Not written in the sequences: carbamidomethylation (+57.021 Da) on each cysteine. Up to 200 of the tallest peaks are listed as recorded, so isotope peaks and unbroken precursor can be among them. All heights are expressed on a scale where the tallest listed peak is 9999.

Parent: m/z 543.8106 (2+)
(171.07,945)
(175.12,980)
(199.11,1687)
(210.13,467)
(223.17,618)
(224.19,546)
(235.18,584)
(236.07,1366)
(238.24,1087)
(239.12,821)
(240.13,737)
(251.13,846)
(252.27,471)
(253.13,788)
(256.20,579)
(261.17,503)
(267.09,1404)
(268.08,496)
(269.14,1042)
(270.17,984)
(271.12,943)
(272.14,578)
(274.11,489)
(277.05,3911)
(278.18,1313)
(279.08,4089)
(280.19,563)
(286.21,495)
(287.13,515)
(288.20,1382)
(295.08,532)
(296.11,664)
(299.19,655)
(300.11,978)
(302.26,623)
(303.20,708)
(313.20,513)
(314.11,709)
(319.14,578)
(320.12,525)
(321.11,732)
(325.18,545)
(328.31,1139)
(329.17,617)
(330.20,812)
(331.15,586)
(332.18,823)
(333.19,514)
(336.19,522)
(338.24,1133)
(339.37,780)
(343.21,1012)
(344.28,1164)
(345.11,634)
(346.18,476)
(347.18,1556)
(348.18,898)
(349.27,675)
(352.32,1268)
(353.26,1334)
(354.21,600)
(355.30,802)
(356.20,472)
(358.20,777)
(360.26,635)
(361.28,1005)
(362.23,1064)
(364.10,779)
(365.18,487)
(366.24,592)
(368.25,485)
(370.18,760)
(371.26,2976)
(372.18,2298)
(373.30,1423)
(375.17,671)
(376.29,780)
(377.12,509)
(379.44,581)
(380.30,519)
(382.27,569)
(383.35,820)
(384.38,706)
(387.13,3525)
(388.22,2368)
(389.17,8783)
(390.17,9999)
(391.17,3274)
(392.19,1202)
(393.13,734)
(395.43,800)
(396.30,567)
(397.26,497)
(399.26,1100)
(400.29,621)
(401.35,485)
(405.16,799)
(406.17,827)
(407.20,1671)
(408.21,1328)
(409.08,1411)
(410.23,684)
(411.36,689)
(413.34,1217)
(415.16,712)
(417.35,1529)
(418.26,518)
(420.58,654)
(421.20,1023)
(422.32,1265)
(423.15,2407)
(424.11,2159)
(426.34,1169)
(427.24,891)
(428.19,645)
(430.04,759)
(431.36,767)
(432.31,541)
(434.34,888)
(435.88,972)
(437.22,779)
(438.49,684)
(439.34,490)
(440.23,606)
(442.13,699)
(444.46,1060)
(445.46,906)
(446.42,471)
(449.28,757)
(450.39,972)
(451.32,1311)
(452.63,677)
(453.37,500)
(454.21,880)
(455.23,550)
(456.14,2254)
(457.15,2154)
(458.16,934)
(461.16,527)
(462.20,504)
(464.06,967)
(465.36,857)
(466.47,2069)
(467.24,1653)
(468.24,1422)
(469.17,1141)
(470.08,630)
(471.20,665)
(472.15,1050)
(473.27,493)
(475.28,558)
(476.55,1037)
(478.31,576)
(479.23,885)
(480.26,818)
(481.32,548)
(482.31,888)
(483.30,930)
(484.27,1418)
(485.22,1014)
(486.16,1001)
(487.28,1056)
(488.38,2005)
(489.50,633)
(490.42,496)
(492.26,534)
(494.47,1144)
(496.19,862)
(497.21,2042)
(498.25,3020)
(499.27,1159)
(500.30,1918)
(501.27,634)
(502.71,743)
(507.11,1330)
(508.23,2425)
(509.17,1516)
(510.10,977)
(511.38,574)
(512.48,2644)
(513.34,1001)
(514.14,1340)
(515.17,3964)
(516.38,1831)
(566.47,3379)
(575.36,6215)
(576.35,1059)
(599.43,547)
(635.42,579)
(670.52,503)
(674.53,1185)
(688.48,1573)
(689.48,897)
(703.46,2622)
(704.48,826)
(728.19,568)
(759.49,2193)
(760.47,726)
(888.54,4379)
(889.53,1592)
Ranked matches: {"VVEALSAELR": "almost certain"}
Modified residues: none | Molecular formula: C47H83N13O16 | Precursor mass error: -1.3 ppm | Matched intensity: 13% | Measured neutral mass: 1085.607 Da | Order taken from the database: E8-L9
Identified fragments:
175.12: y1
199.11: b2
288.20: y2 or y5++
328.31: b3
399.26: b4
417.35: y3
418.26: y3 M+1
488.38: y4
489.50: y4 M+1
575.36: y5
576.35: y5 M+1
599.43: b6
688.48: y6
689.48: y6 M+1
759.49: y7
760.47: y7 M+1
888.54: y8
889.53: y8 M+1

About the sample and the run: The specimen is from Trypanosoma cruzi Dm28c. Experimental condition: strain: Dm28c; treatment: pull-down bait TceIF4AIII. Cleavage enzyme: trypsin. MS used: LTQ Orbitrap XL ETD. Fragment masses are of low resolution, good to about 0.5 m/z.